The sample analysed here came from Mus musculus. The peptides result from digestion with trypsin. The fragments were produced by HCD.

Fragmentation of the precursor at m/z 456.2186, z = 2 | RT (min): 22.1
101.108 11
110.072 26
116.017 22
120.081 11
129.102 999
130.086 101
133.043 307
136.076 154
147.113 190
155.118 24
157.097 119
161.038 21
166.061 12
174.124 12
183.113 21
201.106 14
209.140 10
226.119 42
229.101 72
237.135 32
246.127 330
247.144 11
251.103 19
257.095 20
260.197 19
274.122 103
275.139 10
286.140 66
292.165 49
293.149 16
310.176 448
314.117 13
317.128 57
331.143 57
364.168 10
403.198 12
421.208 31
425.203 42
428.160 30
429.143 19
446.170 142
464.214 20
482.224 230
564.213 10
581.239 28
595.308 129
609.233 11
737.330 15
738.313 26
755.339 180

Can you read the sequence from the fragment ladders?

From precursor m/z 456.2186 and charge 2+, the neutral mass comes to 910.423 Da.

y-ion series, C-terminus onward, starting at 19.018 (water plus a proton):
y1 147.113: +128.095 = K
y2 310.176: +163.063 = Y
y3 425.203: +115.027 = D
y4 482.224: +57.021 = G
y5 595.308: +113.084 = L/I
y6 755.339: +160.031 = C(+57.02)
Taking the last y ion from MH+ leaves 156.09 = possibly R, or G + V (order not shown)

For the b series, read from the N-terminus and start from a proton (1.007):
b ion 157.097: +156.090 = possibly R, or G + V (order not shown)
b ion 317.128: +160.031 = C(+57.02)

Sequence with mass gaps: (156.090 Da)C[Carbamidomethyl]LGDYK. L = Leu or Ile.

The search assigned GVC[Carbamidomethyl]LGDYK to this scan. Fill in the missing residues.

156.090: GV, 156.090 by calculation
Total: 910.422 Da calculated, 910.423 Da from the precursor.

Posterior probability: 99%
Annotated peaks: 101.108 [immonium K], 129.102 [a2], 130.086 [y1-NH3], 133.043 [immonium C(cam)], 136.076 [immonium Y], 147.113 [y1], 157.097 [b2], 246.127 [internal-C[Carbamidomethyl]L-CO], 274.122 [internal-C[Carbamidomethyl]L], 286.140 [internal-LGD], 292.165 [y2-H2O], 293.149 [y2-NH3], 310.176 [y2], 317.128 [b3], 331.143 [internal-C[Carbamidomethyl]LG], 425.203 [y3], 446.170 [internal-C[Carbamidomethyl]LGD], 464.214 [y4-H2O], 482.224 [y4], 595.308 [y5], 737.330 [y6-H2O], 738.313 [y6-NH3], 755.339 [y6]